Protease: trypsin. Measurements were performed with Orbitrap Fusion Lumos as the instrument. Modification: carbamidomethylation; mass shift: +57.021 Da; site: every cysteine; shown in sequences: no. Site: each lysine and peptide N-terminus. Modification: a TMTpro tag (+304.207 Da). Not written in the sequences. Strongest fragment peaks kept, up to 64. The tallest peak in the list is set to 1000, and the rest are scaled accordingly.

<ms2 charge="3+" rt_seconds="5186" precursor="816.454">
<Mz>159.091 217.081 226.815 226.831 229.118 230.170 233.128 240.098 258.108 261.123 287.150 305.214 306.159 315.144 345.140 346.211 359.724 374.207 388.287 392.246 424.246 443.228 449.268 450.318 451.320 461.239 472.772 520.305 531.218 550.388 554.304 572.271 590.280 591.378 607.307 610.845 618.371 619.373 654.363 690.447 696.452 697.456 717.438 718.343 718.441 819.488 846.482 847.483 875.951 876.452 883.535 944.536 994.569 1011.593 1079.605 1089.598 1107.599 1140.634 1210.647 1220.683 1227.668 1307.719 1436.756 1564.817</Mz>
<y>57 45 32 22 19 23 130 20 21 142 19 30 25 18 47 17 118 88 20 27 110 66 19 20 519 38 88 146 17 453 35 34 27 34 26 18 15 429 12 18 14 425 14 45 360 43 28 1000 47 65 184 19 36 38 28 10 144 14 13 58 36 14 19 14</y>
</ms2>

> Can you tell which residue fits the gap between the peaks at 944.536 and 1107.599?
The spacing comes out at 163.063. That corresponds to tyrosine (Y), residue mass 163.063.

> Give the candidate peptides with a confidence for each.
SGAVVEPYLSEQWFVK
Confidence: very high, 99%

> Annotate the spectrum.
451.320 y1 | 550.388 y2 | 697.456 y3 | 883.535 y4 | 1011.593 y5 | 1140.634 y6 | 1227.668 y7 | 392.246 b1 | 449.268 b2 | 520.305 b3 | 619.373 b4 | 718.441 b5 | 847.483 b6 | 944.536 b7 | 1107.599 b8 | 1220.683 b9 | 1307.719 b10 | 1436.756 b11 | 1564.817 b12 | 994.569 y5-17 | 1210.647 y7-17 | 1089.598 b8-18 | 591.378 a4 | 690.447 a5 | 819.488 a6 | 1079.605 a8 | 217.081 internal-SE | 229.118 internal-VE | 233.128 internal-PY-28 | 240.098 internal-EQ-18 | 258.108 internal-EQ | 261.123 internal-PY | 287.150 internal-QW-28 | 315.144 internal-QW | 345.140 internal-SEQ | 374.207 internal-PYL | 461.239 internal-PYLS | 531.218 internal-SEQW | 590.280 internal-PYLSE | 718.343 internal-PYLSEQ | 159.091 imm. W | 305.214 tag ion

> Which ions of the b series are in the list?
b1, b2, b3, b4, b5, b6, b7, b8, b9, b10, b11 and b12.

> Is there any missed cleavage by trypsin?
No site was missed.

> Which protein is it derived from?
Valine--tRNA ligase (valS, Q6MQK8), residues 351 to 366.